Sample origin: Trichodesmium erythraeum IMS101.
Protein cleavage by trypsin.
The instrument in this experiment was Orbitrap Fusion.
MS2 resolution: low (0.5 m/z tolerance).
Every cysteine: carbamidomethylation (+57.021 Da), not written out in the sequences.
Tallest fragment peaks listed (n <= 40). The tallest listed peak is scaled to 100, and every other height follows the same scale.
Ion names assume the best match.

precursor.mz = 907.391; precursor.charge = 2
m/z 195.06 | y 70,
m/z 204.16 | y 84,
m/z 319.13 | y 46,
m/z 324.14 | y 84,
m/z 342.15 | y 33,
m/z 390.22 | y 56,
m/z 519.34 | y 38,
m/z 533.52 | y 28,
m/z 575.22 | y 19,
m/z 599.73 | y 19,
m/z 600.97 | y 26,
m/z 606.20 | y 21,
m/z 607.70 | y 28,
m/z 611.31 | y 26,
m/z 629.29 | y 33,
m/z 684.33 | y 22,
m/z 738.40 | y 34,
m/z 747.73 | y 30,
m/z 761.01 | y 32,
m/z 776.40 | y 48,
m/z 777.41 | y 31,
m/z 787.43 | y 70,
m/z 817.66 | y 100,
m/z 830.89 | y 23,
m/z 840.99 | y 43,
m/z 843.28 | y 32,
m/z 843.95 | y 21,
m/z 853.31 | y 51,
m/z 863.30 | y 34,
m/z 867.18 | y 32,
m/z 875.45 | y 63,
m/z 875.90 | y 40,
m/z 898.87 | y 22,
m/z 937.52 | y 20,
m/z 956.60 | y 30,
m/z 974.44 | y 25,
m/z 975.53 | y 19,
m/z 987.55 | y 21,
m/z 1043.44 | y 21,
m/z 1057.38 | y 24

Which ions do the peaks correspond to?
{"y2 +GK": 204.16, "y3 +D": 319.13, "y4 +A": 390.22, "y5 +E": 519.34, "b2 +HG": 195.06, "b3 +F": 342.15, "b6 +TSV": 629.29, "b3-H2O": 324.14, "b6-H2O": 611.31, "y8 or b7": 776.40}

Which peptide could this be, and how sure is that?
HGFTSVM[Oxidation]M[Oxidation]DGSLEADGK
Confidence: 0.99

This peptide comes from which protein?
Fructose-1,6-bisphosphate aldolase (Tery_4099, Q10XB7), residues 97 to 113.

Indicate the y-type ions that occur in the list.
y2, y3, y4 and y5.

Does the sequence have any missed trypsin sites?
None present.

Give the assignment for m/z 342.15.
That peak, m/z 342.15, is b3: the first 3 residues (HGF), charge 1+.